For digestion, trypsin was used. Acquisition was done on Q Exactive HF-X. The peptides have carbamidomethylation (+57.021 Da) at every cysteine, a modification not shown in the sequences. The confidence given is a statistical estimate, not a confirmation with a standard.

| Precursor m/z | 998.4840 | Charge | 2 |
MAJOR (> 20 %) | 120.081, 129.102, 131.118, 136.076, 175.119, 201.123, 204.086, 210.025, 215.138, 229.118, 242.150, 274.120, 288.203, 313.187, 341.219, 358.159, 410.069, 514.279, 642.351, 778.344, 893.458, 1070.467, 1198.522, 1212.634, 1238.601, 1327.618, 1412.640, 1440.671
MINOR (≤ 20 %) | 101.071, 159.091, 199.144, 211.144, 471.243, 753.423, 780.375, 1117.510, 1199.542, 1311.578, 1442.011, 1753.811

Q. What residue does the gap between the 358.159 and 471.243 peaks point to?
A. That is a gap of 113.084, so it matches leucine or isoleucine (L/I) (residue mass 113.084).

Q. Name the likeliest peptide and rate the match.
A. DIELLTIQYEGQEASMR
Confidence in the match: 99%
Runners-up: nothing close

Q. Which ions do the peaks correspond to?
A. imm Q = 101.071, imm Y = 136.076, y1 = 175.119, a2 = 201.123, b2 = 229.118, b3 = 358.159, b4 = 471.243, y7 = 778.344, y10 = 1198.522, y12 = 1412.640

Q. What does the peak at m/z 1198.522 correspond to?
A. Peak at m/z 1198.522, assigned y10: the last 10 residues (QYEGQEASMR), charge 1+.

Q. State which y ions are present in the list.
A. y1, y7, y10 and y12.

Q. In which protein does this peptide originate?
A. Paramyosin (DPMN_112278, A0A9D4QQI0, Dreissena polymorpha), residues 99 to 115.

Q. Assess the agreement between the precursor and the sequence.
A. The mass error is -4.2 ppm, as the calculated m/z is 998.4882.